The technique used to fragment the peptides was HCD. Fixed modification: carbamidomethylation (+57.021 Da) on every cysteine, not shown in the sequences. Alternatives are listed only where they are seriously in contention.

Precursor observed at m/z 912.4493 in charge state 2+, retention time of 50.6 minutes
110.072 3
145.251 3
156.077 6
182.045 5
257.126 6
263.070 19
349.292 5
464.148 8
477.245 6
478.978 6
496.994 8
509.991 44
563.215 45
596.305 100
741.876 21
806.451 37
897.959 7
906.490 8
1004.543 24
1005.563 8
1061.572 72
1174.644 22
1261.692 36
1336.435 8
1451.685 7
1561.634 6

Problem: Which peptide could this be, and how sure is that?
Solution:
1) DM(ox)SNVSLGPTPIPELTH	0.99

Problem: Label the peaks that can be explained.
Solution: y5+ (596.305) | y10+ (1061.572) | b5+ (563.215) | y7+ (806.451) | y12+ (1261.692) | y9+ (1004.543) | y11+ (1174.644) | b2+ (263.070) | b4+ (464.148) | y2+ (257.126) | y1+ (156.077) | immonium H (110.072)